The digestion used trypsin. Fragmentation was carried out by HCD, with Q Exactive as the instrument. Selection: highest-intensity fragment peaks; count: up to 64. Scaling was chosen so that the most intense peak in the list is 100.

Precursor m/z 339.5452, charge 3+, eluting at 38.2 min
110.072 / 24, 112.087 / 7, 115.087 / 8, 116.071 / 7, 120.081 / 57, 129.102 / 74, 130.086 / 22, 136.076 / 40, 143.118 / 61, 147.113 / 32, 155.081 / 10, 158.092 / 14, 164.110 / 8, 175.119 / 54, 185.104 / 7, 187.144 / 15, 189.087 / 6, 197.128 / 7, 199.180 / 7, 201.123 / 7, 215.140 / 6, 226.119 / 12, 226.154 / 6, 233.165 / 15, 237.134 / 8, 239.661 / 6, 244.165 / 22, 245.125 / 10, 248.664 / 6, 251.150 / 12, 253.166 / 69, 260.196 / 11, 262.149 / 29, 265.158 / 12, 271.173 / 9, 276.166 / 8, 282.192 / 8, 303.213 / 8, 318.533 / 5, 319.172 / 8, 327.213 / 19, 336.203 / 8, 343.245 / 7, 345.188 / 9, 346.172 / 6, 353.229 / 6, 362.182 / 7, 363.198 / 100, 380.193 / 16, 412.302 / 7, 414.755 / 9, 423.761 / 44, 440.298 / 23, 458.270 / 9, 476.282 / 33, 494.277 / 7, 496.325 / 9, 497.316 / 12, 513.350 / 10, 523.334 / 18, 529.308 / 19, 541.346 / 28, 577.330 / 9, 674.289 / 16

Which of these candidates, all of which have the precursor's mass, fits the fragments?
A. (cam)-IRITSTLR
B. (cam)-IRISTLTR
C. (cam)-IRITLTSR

The answer is C. Tally of matched b and y ions: 9 for A, 7 for B and 11 for C.

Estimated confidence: good, 85%
Annotation: 112.087 (imm(R-NH3)); 143.118 (a1); 158.092 (y1-NH3); 164.110 (b2²⁺); 175.119 (y1); 187.144 (int IT-CO); 189.087 (int TS); 197.128 (int IT-H2O); 215.140 (int IT); 245.125 (y2-NH3); 262.149 (y2); 271.173 (b4²⁺); 327.213 (b2); 345.188 (y3-H2O); 346.172 (y3-NH3); 363.198 (y3); 412.302 (a3); 414.755 (y7-H2O²⁺); 423.761 (y7²⁺); 440.298 (b3); 458.270 (y4-H2O); 476.282 (y4); 513.350 (a4); 523.334 (b4-H2O); 541.346 (b4); 577.330 (y5)